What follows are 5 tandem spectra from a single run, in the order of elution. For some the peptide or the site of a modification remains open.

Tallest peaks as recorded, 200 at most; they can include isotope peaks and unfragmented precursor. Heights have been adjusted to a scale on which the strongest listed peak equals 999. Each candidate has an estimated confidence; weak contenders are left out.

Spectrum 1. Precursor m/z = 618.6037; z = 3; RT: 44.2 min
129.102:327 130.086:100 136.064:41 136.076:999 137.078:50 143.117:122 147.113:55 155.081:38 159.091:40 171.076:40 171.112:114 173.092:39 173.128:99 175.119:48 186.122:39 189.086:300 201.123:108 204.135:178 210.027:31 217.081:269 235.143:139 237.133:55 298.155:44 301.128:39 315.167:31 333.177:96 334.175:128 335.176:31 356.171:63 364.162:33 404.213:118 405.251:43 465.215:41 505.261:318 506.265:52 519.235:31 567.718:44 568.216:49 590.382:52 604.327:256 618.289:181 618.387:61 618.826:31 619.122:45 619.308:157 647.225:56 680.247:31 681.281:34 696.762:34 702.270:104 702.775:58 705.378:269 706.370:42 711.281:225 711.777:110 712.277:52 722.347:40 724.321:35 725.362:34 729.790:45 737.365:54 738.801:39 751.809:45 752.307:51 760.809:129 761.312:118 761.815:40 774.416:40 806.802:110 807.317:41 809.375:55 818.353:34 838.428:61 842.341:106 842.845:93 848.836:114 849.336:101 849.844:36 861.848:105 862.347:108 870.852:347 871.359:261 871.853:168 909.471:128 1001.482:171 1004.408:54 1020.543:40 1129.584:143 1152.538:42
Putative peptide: LGYVTADGETSGSITC[+57.0215]GK plus a potassium ion in place of a proton (+37.956 Da), site not determined
Posterior probability: 90%
Competing matches: none close
Source protein: Complement factor H (CFH, P08603)
Taxon: Homo sapiens
Explained peaks: immonium Y 136.076 | y17 2+ 870.852 | y1-H2O 129.102 | internal TS 189.086 | y17 2+ M+1 871.359 | y14 2+ 711.281 | y2 204.135 | y17 2+ M+2 871.853 | y15 2+ 760.809 | b3 334.175 | a2 143.117 | y15 2+ M+1 761.312 | b2 171.112 | y14 2+ M+1 711.777 | internal VT 201.123 | y17-H2O 2+ M+1 862.347 | y16 2+ 842.341 | y17-H2O 2+ 861.848 | y14-H2O 2+ 702.270 | y1-NH3 130.086 | internal VT-CO 173.128 | y16 2+ M+1 842.845 | y14-H2O 2+ M+1 702.775 | y1 147.113 | y8 809.375 | y14 2+ M+2 712.277 | y15-NH3 2+ 752.307 | immonium Y M+1 137.078 | y11 2+ M+1 568.216 | y15-H2O 2+ 751.809 | y11 2+ 567.718 | y4 465.215 | y7 722.347 | y15 2+ M+2 761.815 | internal TS-H2O 171.076 | internal TA 173.092 | y2-H2O 186.122 | internal TA-H2O 155.081 | y3 364.162 | b3 M+1 335.176

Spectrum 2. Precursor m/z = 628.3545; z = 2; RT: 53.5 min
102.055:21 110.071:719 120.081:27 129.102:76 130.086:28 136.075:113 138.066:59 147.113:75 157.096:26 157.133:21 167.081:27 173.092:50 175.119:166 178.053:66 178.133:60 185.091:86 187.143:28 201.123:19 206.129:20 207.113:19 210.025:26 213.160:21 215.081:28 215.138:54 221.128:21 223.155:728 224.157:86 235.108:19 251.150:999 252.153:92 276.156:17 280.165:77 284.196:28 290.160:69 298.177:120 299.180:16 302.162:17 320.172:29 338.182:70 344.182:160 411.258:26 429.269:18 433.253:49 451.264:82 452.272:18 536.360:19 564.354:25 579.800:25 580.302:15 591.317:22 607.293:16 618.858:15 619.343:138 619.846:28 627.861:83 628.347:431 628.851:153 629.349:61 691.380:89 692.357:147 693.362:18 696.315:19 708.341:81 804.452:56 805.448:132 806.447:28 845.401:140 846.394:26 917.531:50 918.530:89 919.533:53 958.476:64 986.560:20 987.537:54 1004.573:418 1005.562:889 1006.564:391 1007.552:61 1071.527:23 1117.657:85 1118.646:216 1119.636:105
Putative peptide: HLSLLTTLSN[+0.9840]R
Posterior probability: 95%
Competing matches: none close
Mods: deamidation on N10
Source protein: Vitamin D-binding protein (GC, P02774)
Taxon: Homo sapiens
Order not shown by the fragments: T7-N10
Explained peaks: b2 251.150 | y9 1005.562 | a2 223.155 | immonium H 110.071 | y9 M+1 1006.564 | y10 1118.646 | y1 175.119 | y6 692.357 | p-H2O 2+ 619.343 | y7 805.448 | b2 M+1 252.153 | y8 918.530 | a2 M+1 224.157 | b4 451.264 | b3 338.182 | y9-H2O 987.537 | internal LT 215.138 | y8 M+1 919.533 | b4-H2O 433.253 | b3-H2O 320.172 | p-H2O 2+ M+1 619.846 | y7 M+1 806.447 | internal LT-CO 187.143 | b5 564.354 | y5 591.317 | internal LS 201.123 | a5 536.360 | b4 M+1 452.272 | y6 M+1 693.362

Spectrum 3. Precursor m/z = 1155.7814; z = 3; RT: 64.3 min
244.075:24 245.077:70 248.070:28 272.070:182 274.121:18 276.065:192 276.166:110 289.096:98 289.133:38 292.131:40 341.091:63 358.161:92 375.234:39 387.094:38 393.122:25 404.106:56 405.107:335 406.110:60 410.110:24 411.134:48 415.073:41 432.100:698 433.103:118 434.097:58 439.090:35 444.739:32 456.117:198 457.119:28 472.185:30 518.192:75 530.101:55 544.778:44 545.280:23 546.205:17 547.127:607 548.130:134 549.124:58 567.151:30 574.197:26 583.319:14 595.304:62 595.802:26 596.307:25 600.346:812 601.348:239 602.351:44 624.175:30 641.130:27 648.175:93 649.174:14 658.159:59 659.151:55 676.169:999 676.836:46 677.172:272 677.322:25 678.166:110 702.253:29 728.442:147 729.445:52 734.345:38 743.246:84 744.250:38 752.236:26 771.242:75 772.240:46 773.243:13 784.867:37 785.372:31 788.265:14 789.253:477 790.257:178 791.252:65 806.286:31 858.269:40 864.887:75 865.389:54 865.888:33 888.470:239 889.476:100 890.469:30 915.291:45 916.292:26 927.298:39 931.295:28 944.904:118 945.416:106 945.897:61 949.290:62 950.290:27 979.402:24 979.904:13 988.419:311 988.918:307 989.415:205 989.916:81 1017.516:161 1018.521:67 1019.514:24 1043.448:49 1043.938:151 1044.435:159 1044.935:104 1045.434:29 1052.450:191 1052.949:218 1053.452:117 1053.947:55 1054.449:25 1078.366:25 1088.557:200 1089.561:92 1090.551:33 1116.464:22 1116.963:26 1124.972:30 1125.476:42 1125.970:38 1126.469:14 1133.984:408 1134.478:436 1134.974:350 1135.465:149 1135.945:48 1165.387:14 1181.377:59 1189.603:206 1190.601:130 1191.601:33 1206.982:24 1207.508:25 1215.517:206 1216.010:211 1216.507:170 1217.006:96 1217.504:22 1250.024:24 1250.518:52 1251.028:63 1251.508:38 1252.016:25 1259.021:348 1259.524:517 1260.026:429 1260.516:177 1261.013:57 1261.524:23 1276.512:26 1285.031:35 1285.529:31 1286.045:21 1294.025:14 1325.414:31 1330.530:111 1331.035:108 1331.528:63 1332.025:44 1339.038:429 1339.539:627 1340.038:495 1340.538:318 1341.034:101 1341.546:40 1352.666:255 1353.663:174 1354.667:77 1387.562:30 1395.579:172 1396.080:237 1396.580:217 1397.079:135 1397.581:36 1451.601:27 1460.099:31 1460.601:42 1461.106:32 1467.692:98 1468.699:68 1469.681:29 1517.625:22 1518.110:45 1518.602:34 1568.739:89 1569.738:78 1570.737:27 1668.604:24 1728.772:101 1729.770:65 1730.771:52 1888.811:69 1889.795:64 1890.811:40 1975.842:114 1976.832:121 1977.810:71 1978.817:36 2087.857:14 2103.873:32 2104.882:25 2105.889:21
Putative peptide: C[+57.0215]Q[-17.0265]C[+57.0215]DELC[+57.0215]SYYQSC[+57.0215]C[+57.0215]TDYTAEC[+57.0215]KPQVTR
Posterior probability: 75%
Competing matches: none close
Explained peaks: b5 676.169 | y5 600.346 | b3 432.100 | y21 2+ M+1 1339.539 | b4 547.127 | y20 2+ M+1 1259.524 | y21 2+ M+2 1340.038 | b6 789.253 | y18 2+ M+1 1134.478 | y21 2+ 1339.038 | y20 2+ M+2 1260.026 | y18 2+ 1133.984 | y18 2+ M+2 1134.974 | y20 2+ 1259.021 | internal C[+57.0215]DE 405.107 | y21 2+ M+3 1340.538 | y16 2+ 988.419 | y16 2+ M+1 988.918 | b5 M+1 677.172 | y11 1352.666 | y7 888.470 | y5 M+1 601.348 | y22 2+ M+1 1396.080 | y17 2+ M+1 1052.949 | y22 2+ M+2 1396.580 | y19 2+ M+1 1216.010 | y10 1189.603 | y19 2+ 1215.517 | y16 2+ M+2 989.415 | y9 1088.557 | internal C[+57.0215]D 276.065 | y17 2+ 1052.450 | b2 272.070 | b6 M+1 790.257 | y11 M+1 1353.663 | y22 2+ 1395.579 | y19 2+ M+2 1216.507 | y8 1017.516 | y17-NH3 2+ M+1 1044.435 | y17-NH3 2+ 1043.938 | y6 728.442 | y22 2+ M+3 1397.079 | b4 M+1 548.130 | y10 M+1 1190.601 | y16 M+1 1976.832 | y15 2+ 944.904 | b3 M+1 433.103 | y17 2+ M+2 1053.452 | y16 1975.842 | y21-NH3 2+ 1330.530 | y2 276.166 | y21-NH3 2+ M+1 1331.035 | y17-NH3 2+ M+2 1044.935 | y14 1728.772 | y7 M+1 889.476 | y12 1467.692 | y19 2+ M+3 1217.006 | a5 648.175 | y9 M+1 1089.561 | internal DEL 358.161 | y13 1568.739 | y16 2+ M+3 989.916 | y13 M+1 1569.738 | y11 M+2 1354.667 | b6-H2O 771.242 | y14 2+ 864.887 | internal C[+57.0215]DEL 518.192 | internal DE 245.077 | y15 1888.811 | y12 M+1 1468.699 | y8 M+1 1018.521 | y14 M+1 1729.770 | y21-NH3 2+ M+2 1331.528 | y20-NH3 2+ M+1 1251.028 | y10 2+ 595.304 | b7 949.290 | internal C[+57.0215]DE M+1 406.110 | b5-H2O 658.159 | b9-H2O 1181.377 | a3 404.106 | b4-NH3 530.101 | y17 2+ M+3 1053.947 | b5-NH3 659.151 | y14 2+ M+1 865.389 | y20-NH3 2+ 1250.518 | y6 M+1 729.445 | y14 M+2 1730.771 | y17-H2O 2+ 1043.448 | internal C[+57.0215]SY 411.134 | b6-H2O M+1 772.240 | y11 2+ 676.836 | y21-NH3 2+ M+3 1332.025 | y9 2+ 544.778 | y5 M+2 602.351 | y23 2+ M+1 1460.601 | y18-H2O 2+ M+1 1125.476 | b3-NH3 415.073 | internal YQ 292.131 | y3 375.234 | internal C[+57.0215]K 289.133 | internal Q[-17.0265]C[+57.0215]D 387.094 | y12 2+ 734.345 | y18-H2O 2+ M+2 1125.970 | y13 2+ 784.867 | y14 2+ M+2 865.888 | y10 M+2 1191.601 | y17 2103.873 | y7 2+ 444.739 | y23 2+ M+2 1461.106 | y13 2+ M+1 785.372 | y23 2+ 1460.099 | y18-H2O 2+ 1124.972 | y17-NH3 2+ M+3 1045.434 | internal C[+57.0215]S 248.070 | y13 M+2 1570.737 | y23-NH3 2+ 1451.601 | b7 M+1 950.290 | y10 2+ M+1 595.802 | internal C[+57.0215]SYY 574.197 | internal C[+57.0215]SY-H2O 393.122 | y17 M+1 2104.882 | y10 2+ M+2 596.307 | y19-NH3 2+ 1206.982 | y20-H2O 2+ 1250.024 | y16-H2O 2+ 979.402 | a2 244.075 | y9 2+ M+1 545.280 | y24 2+ 1517.625 | y17 M+2 2105.889 | internal LC[+57.0215] 274.121 | a5 M+1 649.174 | y18-H2O 2+ M+3 1126.469 | y5-NH3 583.319 | b6-H2O M+2 773.243 | y16-H2O 2+ M+1 979.904

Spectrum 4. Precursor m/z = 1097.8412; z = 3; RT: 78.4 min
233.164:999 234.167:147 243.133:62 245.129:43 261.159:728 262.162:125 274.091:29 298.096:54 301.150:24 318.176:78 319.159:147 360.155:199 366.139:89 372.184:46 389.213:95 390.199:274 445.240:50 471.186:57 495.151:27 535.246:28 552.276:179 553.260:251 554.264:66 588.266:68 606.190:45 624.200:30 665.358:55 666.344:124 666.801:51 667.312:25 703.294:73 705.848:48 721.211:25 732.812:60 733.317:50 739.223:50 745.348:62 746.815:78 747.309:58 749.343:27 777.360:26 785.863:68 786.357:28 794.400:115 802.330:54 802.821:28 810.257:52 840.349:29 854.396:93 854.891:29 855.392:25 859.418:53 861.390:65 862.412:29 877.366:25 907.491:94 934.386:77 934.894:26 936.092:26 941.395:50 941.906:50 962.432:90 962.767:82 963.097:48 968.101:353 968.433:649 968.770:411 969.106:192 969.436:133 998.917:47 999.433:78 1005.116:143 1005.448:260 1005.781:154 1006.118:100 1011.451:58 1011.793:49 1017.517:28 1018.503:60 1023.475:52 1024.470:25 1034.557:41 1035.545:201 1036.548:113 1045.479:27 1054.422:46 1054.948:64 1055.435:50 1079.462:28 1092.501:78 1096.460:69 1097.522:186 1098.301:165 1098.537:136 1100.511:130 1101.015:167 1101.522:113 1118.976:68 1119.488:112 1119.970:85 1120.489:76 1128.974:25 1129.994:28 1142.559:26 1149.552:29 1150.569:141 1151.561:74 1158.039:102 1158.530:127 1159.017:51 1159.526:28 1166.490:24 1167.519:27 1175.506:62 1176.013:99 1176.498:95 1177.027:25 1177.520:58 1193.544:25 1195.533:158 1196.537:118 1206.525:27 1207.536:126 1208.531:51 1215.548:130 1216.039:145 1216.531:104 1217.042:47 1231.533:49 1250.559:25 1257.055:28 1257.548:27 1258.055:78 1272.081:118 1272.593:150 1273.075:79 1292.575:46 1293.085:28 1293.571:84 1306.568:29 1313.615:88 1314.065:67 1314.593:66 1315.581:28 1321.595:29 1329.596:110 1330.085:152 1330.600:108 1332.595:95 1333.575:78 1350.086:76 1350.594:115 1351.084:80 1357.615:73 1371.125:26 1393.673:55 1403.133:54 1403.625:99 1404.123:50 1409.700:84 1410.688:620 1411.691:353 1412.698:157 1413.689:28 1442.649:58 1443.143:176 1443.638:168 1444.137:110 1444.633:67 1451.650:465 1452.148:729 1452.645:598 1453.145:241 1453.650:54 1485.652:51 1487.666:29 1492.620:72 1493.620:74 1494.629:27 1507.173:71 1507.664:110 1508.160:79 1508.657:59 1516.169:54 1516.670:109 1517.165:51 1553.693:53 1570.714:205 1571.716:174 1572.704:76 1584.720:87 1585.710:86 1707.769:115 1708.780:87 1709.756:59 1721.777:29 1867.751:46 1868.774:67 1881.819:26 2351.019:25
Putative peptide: FLEPFDIDDHQQVHC[+57.0215]PYDQLQ[+0.9840]IYANGK
Posterior probability: 85%
Competing matches: FLEPFDIDDHQQVHC[+57.0215]PYDQLQIYAN[+0.9840]GK (confidence 5%)
Mods: carbamidomethylation on C15 and deamidation on Q21
Source protein: Complement C1r subcomponent (C1R, P00736)
Taxon: Homo sapiens
Order not shown by the fragments: F1-L2, H10-Q11, N25-K27
Explained peaks, taking the likeliest candidate: a2 233.164 | y24 2+ M+1 1452.148 | b2 261.159 | y24 3+ M+1 968.433 | y12 1410.688 | y24 2+ M+2 1452.645 | y24 2+ 1451.650 | y24 3+ M+2 968.770 | y12 M+1 1411.691 | y24 3+ 968.101 | b3 390.199 | y24 2+ M+3 1453.145 | y13 1570.714 | y9 1035.545 | internal PFD 360.155 | y24 3+ M+3 969.106 | y5 552.276 | b23-H2O 2+ 1443.143 | y13 M+1 1571.716 | b23-H2O 2+ M+1 1443.638 | y18 2+ M+1 1101.015 | y12 M+2 1412.698 | y21 2+ M+1 1272.593 | a2 M+1 234.167 | y10 1150.569 | y20 2+ 1215.548 | y18 2+ 1100.511 | b2 M+1 262.162 | y21 2+ 1272.081 | y7 794.400 | y14 1707.769 | y18 2+ M+2 1101.522 | y9 M+1 1036.548 | y25-H2O 2+ M+1 1507.664 | y22 2+ 1329.596 | b23-H2O 2+ M+2 1444.137 | y25 2+ M+1 1516.670 | y19 2+ 1158.039 | y23 2+ M+1 1403.625 | y4 389.213 | y8 907.491 | y14 2+ 854.396 | y11 1313.615 | b13 1584.720 | y14 M+1 1708.780 | b13 M+1 1585.710 | b18-H2O 2+ 1119.970 | y25-H2O 2+ M+2 1508.160 | y3 318.176 | b9 1092.501 | b11 1357.615 | internal PFDIDD 703.294 | y25-H2O 2+ 1507.173 | internal PFDID 588.266 | y13 2+ 785.863 | b23-H2O 2+ M+3 1444.633 | b21 2+ 1314.065 | b14 2+ 861.390 | internal LE 243.133 | y9-NH3 1018.503 | y25-H2O 2+ M+3 1508.657 | y24-H2O 2+ 1442.649 | y12-NH3 1393.673 | y6 665.358 | internal HC[+57.0215] 298.096 | y23 2+ 1403.133 | y25 2+ 1516.169 | y13-NH3 1553.693 | y17-NH3 2+ 1023.475 | y25 2+ M+2 1517.165 | b12 1485.652 | y23 2+ M+2 1404.123 | y12 2+ 705.848 | y4-NH3 372.184 | internal PF 245.129 | y14 2+ M+1 854.891 | b14 1721.777 | b24 2+ 1487.666 | y5-NH3 535.246 | y20-H2O 2+ 1206.525 | b6 749.343 | b15 1881.819 | y14 2+ M+2 855.392 | b18 2+ 1128.974 | y3-NH3 301.150

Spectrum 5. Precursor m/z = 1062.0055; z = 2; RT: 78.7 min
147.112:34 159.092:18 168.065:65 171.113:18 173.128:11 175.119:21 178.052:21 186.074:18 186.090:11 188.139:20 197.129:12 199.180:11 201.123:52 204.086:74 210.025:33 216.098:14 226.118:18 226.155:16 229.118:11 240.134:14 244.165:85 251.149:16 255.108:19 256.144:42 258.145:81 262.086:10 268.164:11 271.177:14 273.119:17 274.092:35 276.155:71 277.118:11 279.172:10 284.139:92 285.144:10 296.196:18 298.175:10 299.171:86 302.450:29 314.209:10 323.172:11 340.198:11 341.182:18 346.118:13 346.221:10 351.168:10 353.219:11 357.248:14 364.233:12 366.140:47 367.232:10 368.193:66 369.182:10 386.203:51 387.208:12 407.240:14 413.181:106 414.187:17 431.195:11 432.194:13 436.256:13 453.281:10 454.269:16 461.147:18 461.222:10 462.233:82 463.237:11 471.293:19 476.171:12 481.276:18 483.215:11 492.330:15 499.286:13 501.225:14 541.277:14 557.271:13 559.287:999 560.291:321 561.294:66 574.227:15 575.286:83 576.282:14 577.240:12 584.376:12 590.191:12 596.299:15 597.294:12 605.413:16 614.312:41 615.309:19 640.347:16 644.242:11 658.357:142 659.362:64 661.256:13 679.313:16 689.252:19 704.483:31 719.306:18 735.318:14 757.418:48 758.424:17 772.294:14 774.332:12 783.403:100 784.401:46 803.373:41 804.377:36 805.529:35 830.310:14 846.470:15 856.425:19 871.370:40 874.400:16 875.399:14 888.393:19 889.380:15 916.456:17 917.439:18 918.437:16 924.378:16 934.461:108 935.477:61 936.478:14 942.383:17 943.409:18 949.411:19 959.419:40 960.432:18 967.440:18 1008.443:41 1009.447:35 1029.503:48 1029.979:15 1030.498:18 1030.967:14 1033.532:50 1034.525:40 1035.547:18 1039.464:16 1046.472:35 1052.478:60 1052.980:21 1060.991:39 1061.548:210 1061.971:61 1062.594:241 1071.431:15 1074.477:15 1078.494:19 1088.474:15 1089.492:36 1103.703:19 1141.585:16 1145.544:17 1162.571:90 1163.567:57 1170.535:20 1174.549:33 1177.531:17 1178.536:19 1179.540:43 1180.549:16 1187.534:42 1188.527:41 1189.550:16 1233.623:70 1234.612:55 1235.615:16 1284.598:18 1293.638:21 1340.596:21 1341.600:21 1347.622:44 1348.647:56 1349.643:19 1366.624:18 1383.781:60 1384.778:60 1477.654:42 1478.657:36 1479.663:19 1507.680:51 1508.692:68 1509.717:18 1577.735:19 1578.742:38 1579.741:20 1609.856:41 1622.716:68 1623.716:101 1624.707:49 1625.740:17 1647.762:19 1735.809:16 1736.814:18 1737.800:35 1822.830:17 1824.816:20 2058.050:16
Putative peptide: not identified

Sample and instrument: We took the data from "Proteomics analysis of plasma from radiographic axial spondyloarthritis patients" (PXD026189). In terms of species, the sample is from Homo sapiens. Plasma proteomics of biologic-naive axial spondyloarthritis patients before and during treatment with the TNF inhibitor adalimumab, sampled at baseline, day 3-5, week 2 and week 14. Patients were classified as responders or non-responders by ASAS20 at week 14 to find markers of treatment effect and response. Sample conditions: material: depleted plasma; time: baseline; treatment: none (pre-treatment); clinical group: axial spondyloarthritis, non-responder. Protease used: trypsin. Instrument | Q Exactive HF.